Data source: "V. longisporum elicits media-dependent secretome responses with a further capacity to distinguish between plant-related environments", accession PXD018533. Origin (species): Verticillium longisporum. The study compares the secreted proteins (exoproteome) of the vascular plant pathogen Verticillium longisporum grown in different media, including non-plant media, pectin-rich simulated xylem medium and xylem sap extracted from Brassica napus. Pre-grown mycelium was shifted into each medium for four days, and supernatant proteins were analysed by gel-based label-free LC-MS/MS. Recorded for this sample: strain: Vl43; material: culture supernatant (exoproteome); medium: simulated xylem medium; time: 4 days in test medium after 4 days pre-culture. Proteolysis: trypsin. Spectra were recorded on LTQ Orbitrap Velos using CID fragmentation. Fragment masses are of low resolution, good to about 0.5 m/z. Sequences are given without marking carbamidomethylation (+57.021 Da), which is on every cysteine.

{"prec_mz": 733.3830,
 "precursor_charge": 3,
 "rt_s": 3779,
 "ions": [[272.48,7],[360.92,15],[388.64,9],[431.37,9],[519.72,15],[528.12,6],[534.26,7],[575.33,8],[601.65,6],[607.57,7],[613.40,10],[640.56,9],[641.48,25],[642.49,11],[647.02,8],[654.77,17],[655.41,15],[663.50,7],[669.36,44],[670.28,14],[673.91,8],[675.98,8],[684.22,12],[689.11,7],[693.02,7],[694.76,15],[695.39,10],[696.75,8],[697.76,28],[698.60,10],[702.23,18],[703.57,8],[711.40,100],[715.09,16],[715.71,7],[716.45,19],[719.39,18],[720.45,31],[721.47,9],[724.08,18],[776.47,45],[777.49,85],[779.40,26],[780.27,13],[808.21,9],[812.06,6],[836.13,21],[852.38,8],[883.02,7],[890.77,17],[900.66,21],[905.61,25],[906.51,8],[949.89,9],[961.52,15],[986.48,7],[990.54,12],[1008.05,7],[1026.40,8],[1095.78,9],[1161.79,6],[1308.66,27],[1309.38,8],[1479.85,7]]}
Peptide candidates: {"LAN(+0.98)DLLYTGAQFLGPYALQ(+0.98)K": "80%"}
Peak identities: 360.92 y6++, 519.72 y9++, 528.12 b5, 613.40 a6, 641.48 b6, 642.49 b6 iso1, 654.77 b12++, 689.11 y13-H2O++, 697.76 y13++, 711.40 b13++, 720.45 y6, 721.47 y6 iso1, 776.47 a7, 777.49 y7, 779.40 y14++ or b15-H2O++, 836.13 y15++, 890.77 y8, 905.61 b8 or b17++, 949.89 y17++, 1161.79 b11, 1308.66 b12